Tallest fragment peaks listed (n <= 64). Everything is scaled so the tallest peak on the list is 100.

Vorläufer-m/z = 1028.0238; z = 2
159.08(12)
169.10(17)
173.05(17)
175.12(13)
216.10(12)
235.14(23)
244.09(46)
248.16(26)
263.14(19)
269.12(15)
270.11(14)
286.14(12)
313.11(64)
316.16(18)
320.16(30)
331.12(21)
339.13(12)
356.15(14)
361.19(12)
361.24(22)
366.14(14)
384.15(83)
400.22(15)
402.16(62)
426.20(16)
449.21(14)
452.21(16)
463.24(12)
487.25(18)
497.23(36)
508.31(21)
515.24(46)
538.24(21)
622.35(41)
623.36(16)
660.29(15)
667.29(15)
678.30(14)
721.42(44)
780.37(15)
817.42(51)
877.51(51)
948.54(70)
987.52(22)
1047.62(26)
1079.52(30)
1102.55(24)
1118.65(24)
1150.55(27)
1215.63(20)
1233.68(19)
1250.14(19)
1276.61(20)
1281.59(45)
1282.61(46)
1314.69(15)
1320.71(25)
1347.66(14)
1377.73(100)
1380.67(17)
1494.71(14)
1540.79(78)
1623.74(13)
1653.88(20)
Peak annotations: internal AS at 159.08, b2 at 173.05, a3 at 216.10, b3 at 244.09, y2 at 248.16, internal DAV at 286.14, b4-H2O at 313.11, b4 at 331.12, internal VNF at 361.19, y3 at 361.24, b5-H2O at 384.15, b5 at 402.16, a6 at 487.25, b6-H2O at 497.23, y4 at 508.31, b6 at 515.24, y5 at 622.35, b7-H2O at 660.29, b7 at 678.30, y6 at 721.42, y8 at 877.51, y9 at 948.54, y10 at 1047.62, y11 at 1118.65, y12 at 1233.68, y13 at 1320.71, y14 at 1377.73, y15 at 1540.79, y16 at 1653.88
Putative IDs: {"DGASALYGSDAVAGVVNFITK": "confident, 99%"}
Monoisotopic mass: 2054.0320 Da; Precursor mass error: +0.5 ppm; Share of listed intensity explained: 60%; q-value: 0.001; Measured neutral mass: 2054.033 Da; Residues the ladder does not order: D1-G2, G14-V15, T20-K21
Looks chimeric with: VYGLDQVMAGELLEFEDK, charge 2, m/z 1028.50; its peaks: b2 at 263.14, b3 at 320.16, y4 at 538.24, y5 at 667.29, y6 at 780.37, y9 at 1079.52, y10 at 1150.55, b12 at 1276.61, y11 at 1281.59, y14 at 1623.74

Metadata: Protein cleavage by trypsin. MS/MS acquired on Q Exactive.